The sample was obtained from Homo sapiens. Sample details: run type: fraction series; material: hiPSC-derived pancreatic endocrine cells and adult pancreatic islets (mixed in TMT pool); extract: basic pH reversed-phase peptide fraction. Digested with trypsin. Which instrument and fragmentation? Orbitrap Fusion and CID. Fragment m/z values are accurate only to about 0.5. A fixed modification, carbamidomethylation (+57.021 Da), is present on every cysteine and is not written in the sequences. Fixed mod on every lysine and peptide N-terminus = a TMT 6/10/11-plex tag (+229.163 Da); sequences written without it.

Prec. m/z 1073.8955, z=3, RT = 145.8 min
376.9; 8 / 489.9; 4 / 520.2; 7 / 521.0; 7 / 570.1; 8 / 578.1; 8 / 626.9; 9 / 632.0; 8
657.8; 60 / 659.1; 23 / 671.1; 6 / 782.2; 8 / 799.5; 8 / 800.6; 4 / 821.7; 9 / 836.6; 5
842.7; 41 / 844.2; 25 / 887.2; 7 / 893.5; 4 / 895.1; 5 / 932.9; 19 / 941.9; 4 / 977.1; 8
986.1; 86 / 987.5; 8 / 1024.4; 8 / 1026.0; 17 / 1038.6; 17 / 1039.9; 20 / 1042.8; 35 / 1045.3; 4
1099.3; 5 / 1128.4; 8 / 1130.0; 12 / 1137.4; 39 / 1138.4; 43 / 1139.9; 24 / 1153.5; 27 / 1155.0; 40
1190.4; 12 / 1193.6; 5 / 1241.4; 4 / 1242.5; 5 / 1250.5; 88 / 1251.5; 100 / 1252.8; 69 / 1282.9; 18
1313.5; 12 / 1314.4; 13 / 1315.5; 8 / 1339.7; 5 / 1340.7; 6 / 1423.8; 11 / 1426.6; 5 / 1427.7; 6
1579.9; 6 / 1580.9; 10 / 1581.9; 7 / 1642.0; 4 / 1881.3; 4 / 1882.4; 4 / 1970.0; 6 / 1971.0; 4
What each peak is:
y4: 657.8
y6: 842.7
y8: 1038.6
y9: 1153.5
y10: 1252.8
y10++: 626.9
y11: 1339.7
y17: 1970.0
b5: 836.6
b6: 893.5
b7: 1024.4
b8: 1137.4
b9: 1250.5
b12: 1579.9
b19++: 1139.9
y20-H2O++: 1155.0
y17 M+1: 1971.0
Possible identities: {"TEFTQGMILPTMN[Deamidated]GESVDPVGQPALK": "strong, 85%"}
Modifications: deamidation on N13 | Monoisotopic mass: 3218.6609 Da | Mass error: +1.2 ppm | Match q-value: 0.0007 | Observed mass: 3218.665 Da | Stretches of unproven order: T1-Q5, P10-M12, N13-E15, G21-Q22, P23-K26